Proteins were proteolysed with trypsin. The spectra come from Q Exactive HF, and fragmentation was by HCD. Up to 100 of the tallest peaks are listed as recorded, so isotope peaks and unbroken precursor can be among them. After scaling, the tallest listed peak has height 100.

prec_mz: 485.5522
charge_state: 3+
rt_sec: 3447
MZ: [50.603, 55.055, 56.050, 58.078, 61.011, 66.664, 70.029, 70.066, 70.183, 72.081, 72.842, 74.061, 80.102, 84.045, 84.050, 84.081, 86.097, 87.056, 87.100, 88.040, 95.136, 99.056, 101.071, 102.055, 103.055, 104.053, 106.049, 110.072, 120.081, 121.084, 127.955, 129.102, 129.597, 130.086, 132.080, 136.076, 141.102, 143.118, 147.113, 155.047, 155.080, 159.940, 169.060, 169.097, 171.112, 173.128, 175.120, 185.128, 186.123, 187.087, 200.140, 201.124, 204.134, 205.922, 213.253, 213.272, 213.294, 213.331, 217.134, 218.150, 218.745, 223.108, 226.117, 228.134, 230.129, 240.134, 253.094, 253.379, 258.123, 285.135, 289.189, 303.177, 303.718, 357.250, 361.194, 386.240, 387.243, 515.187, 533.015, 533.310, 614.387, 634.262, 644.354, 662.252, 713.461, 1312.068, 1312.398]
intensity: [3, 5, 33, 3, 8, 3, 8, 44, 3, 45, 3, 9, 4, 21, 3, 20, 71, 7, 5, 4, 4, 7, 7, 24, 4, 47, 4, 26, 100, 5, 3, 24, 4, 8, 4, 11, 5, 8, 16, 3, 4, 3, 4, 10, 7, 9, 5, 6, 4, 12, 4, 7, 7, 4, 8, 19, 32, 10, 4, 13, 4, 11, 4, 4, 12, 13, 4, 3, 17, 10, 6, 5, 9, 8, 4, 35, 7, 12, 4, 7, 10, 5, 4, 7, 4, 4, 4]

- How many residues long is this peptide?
  12 amino acid residues.

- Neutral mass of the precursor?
  Result 1453.635 Da; calc: (m/z − 1.00728) × 3.

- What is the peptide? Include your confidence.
  FHDDFMEFPAAK
Probability: 0.99

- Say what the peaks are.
  120.081 Imm-F, 104.053 Imm-M, 70.066 Imm-P, 386.240 y4, 110.072 Imm-H, 102.055 Imm-E, 129.102 y1-H2O, 84.045 Imm-E-H2O, 84.081 Imm-K-NH3, 147.113 y1, 240.134 internal-PAA, 218.150 y2, 515.187 b4, 285.135 b2, 74.061 y1^2, 130.086 y1-NH3, 201.124 y2-NH3, 662.252 b5, 533.310 y5, 387.243 y4 isotope, 289.189 y3, 121.084 Imm-F isotope, 634.262 a5, 200.140 y2-H2O, 88.040 Imm-D

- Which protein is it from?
  HD superfamily (YhaM) (R53137_KAKDMLNK_00578, A0ABN9YP78), residues 139 to 150 (not unique: other genes encoding it, 1).

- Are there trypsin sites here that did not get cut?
  Zero missed sites.